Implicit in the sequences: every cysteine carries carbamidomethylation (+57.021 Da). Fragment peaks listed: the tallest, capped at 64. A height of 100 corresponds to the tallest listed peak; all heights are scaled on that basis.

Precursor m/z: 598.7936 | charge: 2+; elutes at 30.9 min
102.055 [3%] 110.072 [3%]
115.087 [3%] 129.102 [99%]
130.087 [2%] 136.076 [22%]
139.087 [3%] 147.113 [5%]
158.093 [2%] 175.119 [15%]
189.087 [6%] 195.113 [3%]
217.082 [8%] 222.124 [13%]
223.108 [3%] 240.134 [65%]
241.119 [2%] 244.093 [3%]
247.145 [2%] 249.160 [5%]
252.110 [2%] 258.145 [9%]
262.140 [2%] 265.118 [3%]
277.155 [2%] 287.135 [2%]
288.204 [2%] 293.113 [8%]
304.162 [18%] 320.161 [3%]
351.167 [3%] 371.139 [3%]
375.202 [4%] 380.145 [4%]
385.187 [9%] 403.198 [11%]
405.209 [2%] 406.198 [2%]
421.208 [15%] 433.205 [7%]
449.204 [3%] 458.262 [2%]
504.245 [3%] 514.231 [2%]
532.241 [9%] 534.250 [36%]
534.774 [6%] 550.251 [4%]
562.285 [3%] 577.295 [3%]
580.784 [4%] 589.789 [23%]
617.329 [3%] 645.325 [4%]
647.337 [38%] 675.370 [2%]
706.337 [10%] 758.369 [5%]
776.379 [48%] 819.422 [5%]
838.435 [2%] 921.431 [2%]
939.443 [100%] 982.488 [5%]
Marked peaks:
y1 175.12
y2 304.16
y3 433.21
y4 534.25
y5 647.34
y6 776.38
y7 939.44
b2 258.15
b3 421.21
b4 550.25
y1-NH3 158.09
y2-NH3 287.14
y6-H2O 758.37
y7-H2O 921.43
b2-H2O 240.13
b2-NH3 241.12
b3-H2O 403.20
b4-H2O 532.24
b5-H2O 645.33
a1 102.06
precursor-H2O++ 589.79
int YE-CO 265.12
int YE 293.11
int YEI 406.20
Imm-Y 136.08
Proposed peptide: EKYEITEQ[Deamidated]R
How sure: 0.99
Mods: deamidation on Q8; Calculated monoisotopic mass: 1195.5721 Da; Precursor error: +0.5 ppm; Matched intensity: 65%; Cleavages seen: 7 of 8; Source protein: Large ribosomal subunit protein eL6 (RPL6, Q02878); Residues the ladder does not order: E1-K2

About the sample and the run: The sample derives from Homo sapiens. Conditions of this sample: material: saliva; clinical group: healthy; fraction: 3. The proteins underwent trypsin digestion. Fragmentation method: HCD.